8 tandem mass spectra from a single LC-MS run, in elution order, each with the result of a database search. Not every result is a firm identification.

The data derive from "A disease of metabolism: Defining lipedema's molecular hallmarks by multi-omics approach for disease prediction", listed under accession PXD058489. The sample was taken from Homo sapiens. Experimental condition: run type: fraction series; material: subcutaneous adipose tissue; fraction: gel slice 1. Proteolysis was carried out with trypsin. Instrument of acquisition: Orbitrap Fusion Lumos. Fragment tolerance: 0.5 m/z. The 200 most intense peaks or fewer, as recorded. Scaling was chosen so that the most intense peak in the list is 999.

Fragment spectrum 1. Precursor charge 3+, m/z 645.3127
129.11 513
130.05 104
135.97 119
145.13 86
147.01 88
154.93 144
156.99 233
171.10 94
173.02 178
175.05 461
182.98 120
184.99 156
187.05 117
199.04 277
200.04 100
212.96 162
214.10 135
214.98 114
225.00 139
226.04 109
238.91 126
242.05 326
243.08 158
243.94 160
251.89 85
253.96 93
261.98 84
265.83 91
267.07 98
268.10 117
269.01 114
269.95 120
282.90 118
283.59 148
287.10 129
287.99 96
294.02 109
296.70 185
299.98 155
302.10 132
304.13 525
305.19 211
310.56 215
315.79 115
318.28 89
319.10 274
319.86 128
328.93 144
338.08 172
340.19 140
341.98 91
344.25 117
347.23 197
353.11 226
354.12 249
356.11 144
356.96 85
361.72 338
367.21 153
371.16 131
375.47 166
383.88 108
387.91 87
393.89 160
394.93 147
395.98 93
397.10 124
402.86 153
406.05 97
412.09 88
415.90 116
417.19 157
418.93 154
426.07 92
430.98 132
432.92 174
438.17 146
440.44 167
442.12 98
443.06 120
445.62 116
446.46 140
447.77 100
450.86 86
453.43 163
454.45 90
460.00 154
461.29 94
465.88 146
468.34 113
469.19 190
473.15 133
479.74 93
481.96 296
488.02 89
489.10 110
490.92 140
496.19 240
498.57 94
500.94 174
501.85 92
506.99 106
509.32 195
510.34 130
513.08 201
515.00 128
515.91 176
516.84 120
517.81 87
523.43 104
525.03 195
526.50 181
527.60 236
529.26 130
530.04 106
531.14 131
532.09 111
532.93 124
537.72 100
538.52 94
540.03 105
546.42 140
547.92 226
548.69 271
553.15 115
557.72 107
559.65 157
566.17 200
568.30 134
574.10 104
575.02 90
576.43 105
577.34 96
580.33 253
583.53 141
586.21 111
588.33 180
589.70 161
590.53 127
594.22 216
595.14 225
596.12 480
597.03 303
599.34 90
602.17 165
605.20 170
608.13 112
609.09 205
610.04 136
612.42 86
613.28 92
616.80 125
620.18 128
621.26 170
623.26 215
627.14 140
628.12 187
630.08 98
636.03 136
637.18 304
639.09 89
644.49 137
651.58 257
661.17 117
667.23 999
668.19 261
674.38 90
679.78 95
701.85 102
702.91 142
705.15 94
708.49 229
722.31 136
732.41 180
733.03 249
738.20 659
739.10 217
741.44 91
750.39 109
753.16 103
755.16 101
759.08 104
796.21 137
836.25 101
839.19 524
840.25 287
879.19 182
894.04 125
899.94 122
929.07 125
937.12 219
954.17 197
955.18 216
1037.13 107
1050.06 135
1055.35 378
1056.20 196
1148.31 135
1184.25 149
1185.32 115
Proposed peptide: KK(+43.01)HEAIETDTAAYEER - 0.75 / K(+43.01)KHEAIETDTAAYEER - 0.10 / (+43.01)-KKHEAIETDTAAYEER - 0.05
The peaks do not settle the modification site.
Identified fragments (best match): [(135.97, "imm Y"), (175.05, "y1"), (304.13, "y2"), (566.17, "b4"), (596.12, "y4"), (637.18, "b5"), (667.23, "y5"), (668.19, "y5 isotope"), (738.20, "y6"), (739.10, "y6 isotope"), (750.39, "b6"), (839.19, "y7"), (840.25, "y7 isotope"), (1055.35, "y9"), (1056.20, "y9 isotope")]

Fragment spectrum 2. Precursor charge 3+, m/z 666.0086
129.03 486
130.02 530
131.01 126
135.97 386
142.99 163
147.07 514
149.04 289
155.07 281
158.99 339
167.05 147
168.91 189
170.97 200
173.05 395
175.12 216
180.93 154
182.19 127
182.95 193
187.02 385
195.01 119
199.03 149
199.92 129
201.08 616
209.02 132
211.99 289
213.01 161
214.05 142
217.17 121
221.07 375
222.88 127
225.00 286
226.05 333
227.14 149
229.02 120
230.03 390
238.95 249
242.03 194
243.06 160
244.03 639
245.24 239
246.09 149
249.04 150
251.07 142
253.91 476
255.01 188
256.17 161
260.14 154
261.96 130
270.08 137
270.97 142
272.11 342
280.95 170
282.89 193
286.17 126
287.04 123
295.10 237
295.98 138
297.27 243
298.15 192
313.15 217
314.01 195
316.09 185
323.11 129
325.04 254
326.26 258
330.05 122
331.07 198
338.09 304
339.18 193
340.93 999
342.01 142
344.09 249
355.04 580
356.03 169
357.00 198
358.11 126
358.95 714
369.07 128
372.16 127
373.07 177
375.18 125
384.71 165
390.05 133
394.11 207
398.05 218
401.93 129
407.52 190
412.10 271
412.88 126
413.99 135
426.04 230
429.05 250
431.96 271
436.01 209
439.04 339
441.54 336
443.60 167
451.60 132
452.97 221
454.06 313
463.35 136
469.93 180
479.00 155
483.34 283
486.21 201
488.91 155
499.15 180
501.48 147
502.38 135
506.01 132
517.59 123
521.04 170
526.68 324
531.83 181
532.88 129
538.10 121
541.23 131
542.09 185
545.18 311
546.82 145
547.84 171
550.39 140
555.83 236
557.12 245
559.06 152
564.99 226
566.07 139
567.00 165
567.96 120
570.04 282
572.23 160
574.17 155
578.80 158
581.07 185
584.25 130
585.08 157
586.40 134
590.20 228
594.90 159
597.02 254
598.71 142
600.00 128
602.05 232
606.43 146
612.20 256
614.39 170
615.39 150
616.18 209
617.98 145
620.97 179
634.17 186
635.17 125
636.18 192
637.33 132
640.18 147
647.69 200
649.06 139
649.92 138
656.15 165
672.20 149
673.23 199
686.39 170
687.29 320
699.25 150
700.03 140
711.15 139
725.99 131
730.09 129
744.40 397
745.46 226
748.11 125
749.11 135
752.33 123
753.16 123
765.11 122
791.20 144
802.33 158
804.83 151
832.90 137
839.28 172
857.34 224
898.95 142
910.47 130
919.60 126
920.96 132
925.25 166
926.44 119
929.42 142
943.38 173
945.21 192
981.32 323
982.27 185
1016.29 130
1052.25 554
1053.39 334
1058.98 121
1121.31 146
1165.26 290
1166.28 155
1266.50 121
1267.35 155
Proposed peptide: Q(+0.98)AAASATQTIAAAQHAASTPK - 0.99
Identified fragments: [(129.03, "y1-18"), (147.07, "y1"), (173.05, "a2"), (201.08, "b2"), (226.05, "y2-18"), (244.03, "y2 or a3"), (272.11, "b3"), (526.68, "y11^2"), (574.17, "y6"), (839.28, "y8"), (910.47, "y9"), (981.32, "y10"), (982.27, "y10 isotope"), (1052.25, "y11"), (1053.39, "y11 isotope"), (1266.50, "y13")]

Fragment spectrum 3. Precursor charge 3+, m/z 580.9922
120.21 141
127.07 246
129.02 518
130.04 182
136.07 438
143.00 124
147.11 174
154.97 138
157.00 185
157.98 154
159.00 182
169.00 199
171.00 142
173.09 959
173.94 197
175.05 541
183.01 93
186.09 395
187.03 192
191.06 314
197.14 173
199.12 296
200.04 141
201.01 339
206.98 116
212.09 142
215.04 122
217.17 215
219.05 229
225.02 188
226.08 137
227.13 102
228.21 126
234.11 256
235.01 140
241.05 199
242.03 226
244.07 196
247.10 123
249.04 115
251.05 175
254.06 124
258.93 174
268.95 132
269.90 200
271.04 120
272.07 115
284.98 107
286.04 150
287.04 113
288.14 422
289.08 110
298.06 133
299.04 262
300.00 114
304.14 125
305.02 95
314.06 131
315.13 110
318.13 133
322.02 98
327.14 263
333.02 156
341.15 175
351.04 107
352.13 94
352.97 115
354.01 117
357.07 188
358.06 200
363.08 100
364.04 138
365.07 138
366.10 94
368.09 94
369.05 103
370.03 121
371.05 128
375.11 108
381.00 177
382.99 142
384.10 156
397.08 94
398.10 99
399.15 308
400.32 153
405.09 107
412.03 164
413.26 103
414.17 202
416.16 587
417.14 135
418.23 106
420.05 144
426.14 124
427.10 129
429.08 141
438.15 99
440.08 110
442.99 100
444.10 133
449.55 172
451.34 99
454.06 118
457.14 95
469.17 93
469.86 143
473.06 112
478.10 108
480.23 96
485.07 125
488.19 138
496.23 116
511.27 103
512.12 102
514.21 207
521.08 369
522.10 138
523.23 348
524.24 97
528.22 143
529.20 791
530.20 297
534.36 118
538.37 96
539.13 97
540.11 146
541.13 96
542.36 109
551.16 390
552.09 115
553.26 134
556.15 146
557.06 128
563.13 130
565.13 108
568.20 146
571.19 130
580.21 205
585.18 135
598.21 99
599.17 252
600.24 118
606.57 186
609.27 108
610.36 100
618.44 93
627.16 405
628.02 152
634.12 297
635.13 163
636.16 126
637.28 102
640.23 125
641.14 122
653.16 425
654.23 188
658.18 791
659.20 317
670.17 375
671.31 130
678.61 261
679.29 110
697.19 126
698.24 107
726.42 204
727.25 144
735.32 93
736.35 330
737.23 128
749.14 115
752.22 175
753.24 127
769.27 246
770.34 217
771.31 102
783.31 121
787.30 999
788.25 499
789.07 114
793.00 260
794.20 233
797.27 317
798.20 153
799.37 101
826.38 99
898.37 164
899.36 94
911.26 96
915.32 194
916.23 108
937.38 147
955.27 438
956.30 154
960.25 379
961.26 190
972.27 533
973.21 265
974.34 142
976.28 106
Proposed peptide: LKDK(+43.01)AAVGQEEIQLR - 0.45 / (+43.01)-LKDKAAVGQEEIQLR - 0.40
The peaks do not settle the modification site.
Identified fragments (best match): [(175.05, "y1"), (242.03, "b2"), (288.14, "y2"), (357.07, "b3"), (416.16, "y3"), (417.14, "y3 isotope"), (523.23, "b14^3"), (528.22, "b4"), (529.20, "y4"), (530.20, "y4 isotope"), (599.17, "b5"), (600.24, "b5 isotope"), (658.18, "y5"), (659.20, "y5 isotope"), (670.17, "b6"), (671.31, "b6 isotope"), (769.27, "b7 or y6-18"), (787.30, "y6"), (788.25, "y6 isotope"), (826.38, "b8"), (915.32, "y7"), (916.23, "y7 isotope"), (972.27, "y8"), (973.21, "y8 isotope")]

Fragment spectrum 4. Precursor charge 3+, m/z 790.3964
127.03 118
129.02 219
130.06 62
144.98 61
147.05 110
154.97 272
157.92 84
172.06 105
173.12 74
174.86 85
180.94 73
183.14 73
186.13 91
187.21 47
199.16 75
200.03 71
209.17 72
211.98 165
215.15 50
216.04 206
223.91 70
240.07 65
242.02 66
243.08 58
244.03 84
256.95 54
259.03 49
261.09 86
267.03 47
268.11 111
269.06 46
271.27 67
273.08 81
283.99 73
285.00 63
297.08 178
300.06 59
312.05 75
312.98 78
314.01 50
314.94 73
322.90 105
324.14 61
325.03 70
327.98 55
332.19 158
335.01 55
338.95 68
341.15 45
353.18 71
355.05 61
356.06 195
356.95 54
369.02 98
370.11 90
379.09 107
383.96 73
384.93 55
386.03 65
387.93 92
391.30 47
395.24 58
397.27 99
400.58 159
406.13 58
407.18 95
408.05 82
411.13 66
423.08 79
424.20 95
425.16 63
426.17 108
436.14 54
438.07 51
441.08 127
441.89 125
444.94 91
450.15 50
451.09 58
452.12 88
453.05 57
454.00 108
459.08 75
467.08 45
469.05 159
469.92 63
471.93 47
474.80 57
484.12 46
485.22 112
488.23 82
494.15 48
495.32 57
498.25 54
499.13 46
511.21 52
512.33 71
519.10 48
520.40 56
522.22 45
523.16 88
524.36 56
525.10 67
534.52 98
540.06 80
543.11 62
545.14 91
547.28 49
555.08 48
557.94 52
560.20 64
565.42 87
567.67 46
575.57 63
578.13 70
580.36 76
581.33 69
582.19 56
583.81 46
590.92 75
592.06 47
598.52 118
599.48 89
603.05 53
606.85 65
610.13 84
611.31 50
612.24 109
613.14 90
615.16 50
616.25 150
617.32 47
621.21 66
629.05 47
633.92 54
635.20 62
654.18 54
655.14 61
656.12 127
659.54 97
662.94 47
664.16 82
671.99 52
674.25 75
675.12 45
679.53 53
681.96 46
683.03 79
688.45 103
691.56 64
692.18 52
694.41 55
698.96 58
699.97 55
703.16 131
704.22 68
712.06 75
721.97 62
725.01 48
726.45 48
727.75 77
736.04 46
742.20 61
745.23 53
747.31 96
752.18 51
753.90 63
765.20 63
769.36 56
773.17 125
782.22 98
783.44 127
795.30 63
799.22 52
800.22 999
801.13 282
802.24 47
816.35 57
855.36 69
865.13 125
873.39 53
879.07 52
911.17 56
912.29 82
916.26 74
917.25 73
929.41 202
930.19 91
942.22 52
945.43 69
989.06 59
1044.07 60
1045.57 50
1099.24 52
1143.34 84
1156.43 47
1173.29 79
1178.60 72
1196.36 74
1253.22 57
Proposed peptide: not identified

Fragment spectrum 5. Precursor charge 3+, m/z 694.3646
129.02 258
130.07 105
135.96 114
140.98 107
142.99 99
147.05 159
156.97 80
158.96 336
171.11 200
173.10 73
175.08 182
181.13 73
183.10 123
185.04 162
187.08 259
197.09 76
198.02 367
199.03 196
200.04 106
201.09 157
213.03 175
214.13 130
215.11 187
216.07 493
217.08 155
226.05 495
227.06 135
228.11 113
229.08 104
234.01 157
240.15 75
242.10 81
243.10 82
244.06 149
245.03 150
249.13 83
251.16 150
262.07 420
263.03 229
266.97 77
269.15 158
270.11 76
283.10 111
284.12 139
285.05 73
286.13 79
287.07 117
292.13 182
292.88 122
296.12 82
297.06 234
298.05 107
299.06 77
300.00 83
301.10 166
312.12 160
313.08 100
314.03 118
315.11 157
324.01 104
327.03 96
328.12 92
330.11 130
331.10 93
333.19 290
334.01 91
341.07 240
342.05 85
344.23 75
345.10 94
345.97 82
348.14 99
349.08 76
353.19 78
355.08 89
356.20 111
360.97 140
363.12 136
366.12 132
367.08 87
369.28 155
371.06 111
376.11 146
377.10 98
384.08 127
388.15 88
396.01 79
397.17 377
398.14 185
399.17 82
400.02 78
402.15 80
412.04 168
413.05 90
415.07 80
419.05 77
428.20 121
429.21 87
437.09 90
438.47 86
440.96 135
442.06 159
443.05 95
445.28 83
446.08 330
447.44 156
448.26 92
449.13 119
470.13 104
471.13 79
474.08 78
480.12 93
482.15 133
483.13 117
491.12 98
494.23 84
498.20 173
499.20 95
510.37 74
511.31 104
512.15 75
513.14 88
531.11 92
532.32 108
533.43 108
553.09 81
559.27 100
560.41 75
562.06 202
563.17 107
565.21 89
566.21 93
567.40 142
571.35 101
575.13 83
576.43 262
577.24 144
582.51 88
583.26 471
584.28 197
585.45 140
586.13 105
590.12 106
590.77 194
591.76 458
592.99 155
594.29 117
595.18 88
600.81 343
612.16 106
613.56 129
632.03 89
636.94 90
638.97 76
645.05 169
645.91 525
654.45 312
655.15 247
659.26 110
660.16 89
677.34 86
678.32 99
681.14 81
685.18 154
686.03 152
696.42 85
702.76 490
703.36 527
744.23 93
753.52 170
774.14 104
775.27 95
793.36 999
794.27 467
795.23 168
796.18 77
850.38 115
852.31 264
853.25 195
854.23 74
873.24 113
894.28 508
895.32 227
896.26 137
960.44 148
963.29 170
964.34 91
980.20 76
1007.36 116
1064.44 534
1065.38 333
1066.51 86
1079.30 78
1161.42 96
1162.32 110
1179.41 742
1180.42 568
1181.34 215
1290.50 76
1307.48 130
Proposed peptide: GASVNFTPQN(+0.98)GITPLHIASR - 0.90
Identified fragments: [(129.02, "b2"), (175.08, "y1"), (198.02, "b3-18"), (216.07, "b3"), (262.07, "y2"), (315.11, "b4 or y3-18"), (333.19, "y3"), (397.17, "y7^2"), (446.08, "y4"), (583.26, "y5"), (584.28, "y5 isotope"), (594.29, "b12^2"), (654.45, "y12^2"), (677.34, "b7"), (696.42, "y6"), (703.36, "y13^2"), (753.52, "y14^2"), (774.14, "b8"), (793.36, "y7"), (794.27, "y7 isotope"), (894.28, "y8"), (895.32, "y8 isotope"), (1007.36, "y9"), (1064.44, "y10"), (1065.38, "y10 isotope"), (1179.41, "y11"), (1180.42, "y11 isotope"), (1290.50, "y12-17"), (1307.48, "y12")]

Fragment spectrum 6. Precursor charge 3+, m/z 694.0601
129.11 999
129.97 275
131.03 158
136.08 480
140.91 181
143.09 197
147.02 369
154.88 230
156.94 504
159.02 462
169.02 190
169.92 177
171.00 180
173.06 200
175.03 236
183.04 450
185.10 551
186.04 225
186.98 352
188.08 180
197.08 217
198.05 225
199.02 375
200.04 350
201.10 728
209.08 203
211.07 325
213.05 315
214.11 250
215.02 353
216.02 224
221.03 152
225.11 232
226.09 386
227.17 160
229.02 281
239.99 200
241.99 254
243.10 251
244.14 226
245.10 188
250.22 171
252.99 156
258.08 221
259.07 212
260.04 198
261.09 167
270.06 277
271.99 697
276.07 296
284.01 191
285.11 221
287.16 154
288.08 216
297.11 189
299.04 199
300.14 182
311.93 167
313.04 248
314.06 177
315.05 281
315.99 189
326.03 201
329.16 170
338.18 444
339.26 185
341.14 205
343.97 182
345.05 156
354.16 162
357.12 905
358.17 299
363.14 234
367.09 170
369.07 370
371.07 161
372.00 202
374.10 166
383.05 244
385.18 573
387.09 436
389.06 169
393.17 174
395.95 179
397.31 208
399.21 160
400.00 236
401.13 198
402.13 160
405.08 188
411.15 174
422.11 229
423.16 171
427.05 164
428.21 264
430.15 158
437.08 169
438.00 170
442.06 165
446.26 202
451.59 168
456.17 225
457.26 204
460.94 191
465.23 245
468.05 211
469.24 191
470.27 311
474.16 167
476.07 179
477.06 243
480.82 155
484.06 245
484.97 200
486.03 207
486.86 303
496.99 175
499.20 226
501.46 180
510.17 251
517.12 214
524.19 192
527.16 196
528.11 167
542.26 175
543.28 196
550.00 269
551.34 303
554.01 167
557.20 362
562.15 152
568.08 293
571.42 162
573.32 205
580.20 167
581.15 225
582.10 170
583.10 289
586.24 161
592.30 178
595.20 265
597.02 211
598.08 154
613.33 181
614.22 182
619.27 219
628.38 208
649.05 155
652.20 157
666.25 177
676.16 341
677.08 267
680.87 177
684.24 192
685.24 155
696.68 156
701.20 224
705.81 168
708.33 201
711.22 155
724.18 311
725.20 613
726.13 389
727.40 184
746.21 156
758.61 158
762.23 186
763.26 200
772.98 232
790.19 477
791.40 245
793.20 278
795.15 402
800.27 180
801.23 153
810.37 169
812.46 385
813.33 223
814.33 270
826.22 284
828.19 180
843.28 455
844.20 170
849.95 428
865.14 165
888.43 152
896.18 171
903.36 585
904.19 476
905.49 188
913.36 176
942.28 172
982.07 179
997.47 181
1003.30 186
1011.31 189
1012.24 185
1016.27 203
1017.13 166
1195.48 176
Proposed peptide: not identified

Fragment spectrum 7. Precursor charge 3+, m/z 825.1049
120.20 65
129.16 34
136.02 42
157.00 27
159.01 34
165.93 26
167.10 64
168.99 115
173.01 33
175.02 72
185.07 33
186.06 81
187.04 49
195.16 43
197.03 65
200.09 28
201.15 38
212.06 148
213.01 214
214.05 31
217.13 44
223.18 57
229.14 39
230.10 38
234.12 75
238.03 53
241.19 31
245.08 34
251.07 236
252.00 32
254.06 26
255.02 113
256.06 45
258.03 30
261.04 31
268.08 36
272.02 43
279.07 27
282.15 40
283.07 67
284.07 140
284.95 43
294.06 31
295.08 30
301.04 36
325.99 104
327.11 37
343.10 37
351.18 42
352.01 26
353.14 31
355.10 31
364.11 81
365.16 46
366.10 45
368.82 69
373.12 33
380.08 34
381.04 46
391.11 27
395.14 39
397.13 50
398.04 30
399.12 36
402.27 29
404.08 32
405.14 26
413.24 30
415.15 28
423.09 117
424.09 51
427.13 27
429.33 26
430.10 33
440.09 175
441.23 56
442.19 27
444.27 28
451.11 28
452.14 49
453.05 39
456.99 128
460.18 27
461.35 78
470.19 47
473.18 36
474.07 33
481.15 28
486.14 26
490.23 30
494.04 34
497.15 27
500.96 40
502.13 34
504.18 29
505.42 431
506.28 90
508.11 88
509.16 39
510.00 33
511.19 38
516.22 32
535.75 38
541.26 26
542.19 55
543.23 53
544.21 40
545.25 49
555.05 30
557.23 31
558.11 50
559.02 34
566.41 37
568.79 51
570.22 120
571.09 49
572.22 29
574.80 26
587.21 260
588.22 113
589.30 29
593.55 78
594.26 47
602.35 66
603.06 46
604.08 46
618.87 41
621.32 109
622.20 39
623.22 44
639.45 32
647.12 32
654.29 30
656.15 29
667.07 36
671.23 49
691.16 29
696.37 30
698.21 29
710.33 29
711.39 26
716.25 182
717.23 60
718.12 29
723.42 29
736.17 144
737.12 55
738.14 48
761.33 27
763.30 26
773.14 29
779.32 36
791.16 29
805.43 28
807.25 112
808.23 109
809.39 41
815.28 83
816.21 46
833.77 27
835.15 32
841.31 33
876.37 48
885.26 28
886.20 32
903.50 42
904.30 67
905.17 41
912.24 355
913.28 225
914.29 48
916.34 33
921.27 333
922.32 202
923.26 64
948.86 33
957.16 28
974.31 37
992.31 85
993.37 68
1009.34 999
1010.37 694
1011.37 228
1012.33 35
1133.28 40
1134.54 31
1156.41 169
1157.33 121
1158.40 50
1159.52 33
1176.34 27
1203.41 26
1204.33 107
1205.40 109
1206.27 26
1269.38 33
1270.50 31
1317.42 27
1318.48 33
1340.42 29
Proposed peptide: LHLSGIDANPNALFPPVEFPAPR picked at isotope +1 - 0.65 / LHLSGIDANPN(+0.98)ALFPPVEFPAPR - 0.20 / LHLSGIDAN(+0.98)PNALFPPVEFPAPR - 0.05
Identified fragments (best match): [(175.02, "y1"), (251.07, "b2"), (255.02, "y2-17 or b5^2"), (272.02, "y2"), (325.99, "y3-17"), (343.10, "y3"), (364.11, "b3"), (423.09, "y4-17 or a4"), (440.09, "y4"), (441.23, "y4 isotope"), (451.11, "b4"), (505.42, "y9^2"), (508.11, "b5"), (509.16, "b5 isotope"), (587.21, "y5"), (588.22, "y5 isotope"), (621.32, "b6"), (622.20, "b6 isotope"), (716.25, "y6"), (717.23, "y6 isotope"), (736.17, "b7"), (737.12, "b7 isotope"), (807.25, "b8"), (815.28, "y7"), (816.21, "y7 isotope"), (912.24, "y8"), (913.28, "y8 isotope"), (921.27, "b9"), (922.32, "b9 isotope"), (992.31, "y9-17"), (993.37, "y9-17 isotope"), (1009.34, "y9"), (1010.37, "y9 isotope"), (1156.41, "y10"), (1157.33, "y10 isotope"), (1203.41, "b12")]

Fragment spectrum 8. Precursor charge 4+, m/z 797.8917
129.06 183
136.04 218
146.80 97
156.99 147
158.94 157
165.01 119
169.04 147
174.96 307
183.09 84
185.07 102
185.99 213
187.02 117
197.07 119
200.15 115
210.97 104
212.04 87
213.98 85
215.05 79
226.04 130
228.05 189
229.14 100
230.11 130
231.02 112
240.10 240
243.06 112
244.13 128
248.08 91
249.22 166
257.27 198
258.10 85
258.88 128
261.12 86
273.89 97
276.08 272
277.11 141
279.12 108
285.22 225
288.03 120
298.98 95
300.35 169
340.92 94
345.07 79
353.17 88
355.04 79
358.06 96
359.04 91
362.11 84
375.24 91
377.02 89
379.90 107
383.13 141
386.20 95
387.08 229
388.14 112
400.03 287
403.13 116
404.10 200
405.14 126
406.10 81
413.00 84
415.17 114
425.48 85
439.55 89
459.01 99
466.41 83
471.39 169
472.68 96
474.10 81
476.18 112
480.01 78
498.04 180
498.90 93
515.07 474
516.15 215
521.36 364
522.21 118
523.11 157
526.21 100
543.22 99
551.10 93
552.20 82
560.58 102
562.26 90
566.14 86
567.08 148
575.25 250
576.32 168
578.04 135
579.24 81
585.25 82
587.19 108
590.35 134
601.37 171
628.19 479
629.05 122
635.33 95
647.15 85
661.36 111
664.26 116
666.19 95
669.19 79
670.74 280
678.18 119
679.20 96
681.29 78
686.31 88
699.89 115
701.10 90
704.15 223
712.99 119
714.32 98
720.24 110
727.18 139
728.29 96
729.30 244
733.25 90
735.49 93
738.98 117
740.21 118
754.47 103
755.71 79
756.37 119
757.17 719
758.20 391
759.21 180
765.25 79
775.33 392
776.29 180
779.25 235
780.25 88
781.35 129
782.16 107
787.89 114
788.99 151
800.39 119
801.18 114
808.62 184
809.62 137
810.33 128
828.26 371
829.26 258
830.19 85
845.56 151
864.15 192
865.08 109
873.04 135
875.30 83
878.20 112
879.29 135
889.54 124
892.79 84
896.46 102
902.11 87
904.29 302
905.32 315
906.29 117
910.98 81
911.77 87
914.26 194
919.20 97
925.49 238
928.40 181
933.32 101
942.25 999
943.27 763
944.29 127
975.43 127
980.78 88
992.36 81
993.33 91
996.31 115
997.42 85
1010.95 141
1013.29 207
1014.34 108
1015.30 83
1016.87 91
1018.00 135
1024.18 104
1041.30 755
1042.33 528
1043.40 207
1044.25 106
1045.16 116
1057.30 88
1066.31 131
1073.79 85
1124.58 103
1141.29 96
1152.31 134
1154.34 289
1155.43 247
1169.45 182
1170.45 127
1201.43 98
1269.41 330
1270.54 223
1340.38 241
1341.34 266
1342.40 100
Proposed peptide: RQN(+0.98)DLEANVQFQQYLADLHEAETWIR - 0.90 / RQ(+0.98)NDLEANVQFQQYLADLHEAETWIR - 0.10
The peaks do not settle the modification site.
Identified fragments (best match): [(156.99, "y1-18"), (158.94, "imm W"), (174.96, "y1"), (288.03, "y2"), (400.03, "b3"), (474.10, "y3"), (498.04, "b4-17"), (515.07, "b4"), (516.15, "b4 isotope"), (521.36, "b9^2 or y8^2"), (575.25, "y4"), (628.19, "b5"), (629.05, "b5 isotope"), (704.15, "y5"), (740.21, "b6-17"), (757.17, "b6"), (758.20, "b6 isotope"), (775.33, "y6"), (776.29, "y6 isotope"), (828.26, "b7"), (904.29, "y7"), (942.25, "b8"), (943.27, "b8 isotope"), (1018.00, "b17^2"), (1041.30, "b9 or y8"), (1154.34, "y9"), (1155.43, "y9 isotope"), (1169.45, "b10"), (1170.45, "b10 isotope"), (1269.41, "y10"), (1270.54, "y10 isotope")]